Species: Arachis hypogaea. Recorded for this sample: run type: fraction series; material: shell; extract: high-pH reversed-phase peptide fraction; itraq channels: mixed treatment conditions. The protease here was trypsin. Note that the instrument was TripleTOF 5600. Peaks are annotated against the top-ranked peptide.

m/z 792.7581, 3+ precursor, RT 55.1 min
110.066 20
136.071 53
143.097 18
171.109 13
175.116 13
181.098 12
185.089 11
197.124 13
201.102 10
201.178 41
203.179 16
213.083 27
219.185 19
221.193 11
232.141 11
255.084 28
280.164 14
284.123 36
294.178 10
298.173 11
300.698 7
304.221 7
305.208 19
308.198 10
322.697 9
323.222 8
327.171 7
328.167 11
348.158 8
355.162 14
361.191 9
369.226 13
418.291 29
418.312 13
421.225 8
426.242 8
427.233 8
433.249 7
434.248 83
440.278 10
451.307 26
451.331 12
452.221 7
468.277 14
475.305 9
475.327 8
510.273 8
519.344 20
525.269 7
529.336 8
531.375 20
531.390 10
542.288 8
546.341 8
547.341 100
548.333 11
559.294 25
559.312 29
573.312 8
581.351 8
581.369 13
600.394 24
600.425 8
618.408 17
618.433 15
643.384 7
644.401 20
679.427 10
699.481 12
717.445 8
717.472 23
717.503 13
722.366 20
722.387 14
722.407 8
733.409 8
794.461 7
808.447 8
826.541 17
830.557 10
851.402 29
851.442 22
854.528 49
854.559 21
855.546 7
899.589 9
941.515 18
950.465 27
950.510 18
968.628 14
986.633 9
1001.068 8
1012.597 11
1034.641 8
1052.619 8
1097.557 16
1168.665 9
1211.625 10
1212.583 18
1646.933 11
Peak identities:
y1 +R: 175.116
y2 +G: 232.141
y5 +PMV: 559.294
y6 +Y: 722.366
y7 +E: 851.402
y8 +V: 950.465
y9 +F: 1097.557
b1 +(+304.21)-E: 434.248
b2 +L: 547.341
b3 +P: 644.401
b5 +PL: 854.528
b7 +PT: 1052.619
b2-H2O: 529.336
a2: 519.344
int LPP: 308.198
int PMV: 328.167
Ranked matches: {"(+304.21)-ELPPLPTLNFVEYPMVGR": "very strong"}
Modifications: an iTRAQ 8-plex tag on the N-terminus; Precursor mass error: -14.3 ppm; Protein match: Pre-mRNA-splicing factor (Ahy_B03g062402, A0A444ZU52); Position in protein: 70-87; Organism: Arachis hypogaea; Precursor neutral mass: 2375.252 Da
Further peaks fit a co-eluting peptide: (+304.21)-ILSVISSYPNAAPVTVTHAFDLDK(+304.21) (4+), giving b2 531.375, b3 618.408, y3 679.427, b5 830.557, y5 941.515